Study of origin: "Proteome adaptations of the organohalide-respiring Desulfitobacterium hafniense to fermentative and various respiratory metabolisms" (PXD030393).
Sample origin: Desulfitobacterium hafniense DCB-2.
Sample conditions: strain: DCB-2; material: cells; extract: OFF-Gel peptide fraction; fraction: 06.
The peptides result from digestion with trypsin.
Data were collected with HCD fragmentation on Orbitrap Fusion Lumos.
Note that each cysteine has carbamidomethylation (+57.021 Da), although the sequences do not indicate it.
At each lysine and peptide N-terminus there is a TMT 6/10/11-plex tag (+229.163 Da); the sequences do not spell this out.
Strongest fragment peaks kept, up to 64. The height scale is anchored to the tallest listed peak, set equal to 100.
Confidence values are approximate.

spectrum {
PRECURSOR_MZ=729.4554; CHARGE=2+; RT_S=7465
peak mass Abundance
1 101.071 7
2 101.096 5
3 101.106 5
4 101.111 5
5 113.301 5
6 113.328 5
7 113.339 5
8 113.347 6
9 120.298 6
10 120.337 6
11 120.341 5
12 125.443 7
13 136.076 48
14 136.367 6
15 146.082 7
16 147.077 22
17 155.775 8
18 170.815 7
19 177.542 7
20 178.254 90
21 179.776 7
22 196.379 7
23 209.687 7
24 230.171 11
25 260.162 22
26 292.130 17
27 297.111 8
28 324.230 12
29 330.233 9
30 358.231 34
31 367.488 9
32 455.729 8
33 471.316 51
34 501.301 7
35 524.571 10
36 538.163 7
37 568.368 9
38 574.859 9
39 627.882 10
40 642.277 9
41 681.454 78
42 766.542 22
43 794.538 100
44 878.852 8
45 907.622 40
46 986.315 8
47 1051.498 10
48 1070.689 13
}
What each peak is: 147.077 y1 +Q | 260.162 y2 +I | 358.231 b1 +Q | 471.316 b2 +L | 568.368 b3 +P | 681.454 b4 +L | 794.538 b5 +L | 907.622 b6 +L | 1070.689 b7 +Y | 330.233 a1 | 766.542 a5 | 292.130 internal YQ | 324.230 internal LPL | 101.071 immonium Q | 136.076 immonium Y | 230.171 cleaved tag
Leading candidate: QLPLLLYQIQ
Assignment confidence: almost certain
Mods: only the fixed ones; Formula: C67[13C]4H117N14[15N]O17; Calculated monoisotopic mass: 1456.8856 Da; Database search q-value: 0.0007; Protein's organism: Desulfitobacterium hafniense; Precursor neutral mass: 1456.896 Da; Termini: one end was not made by the enzyme; Order taken from the database: none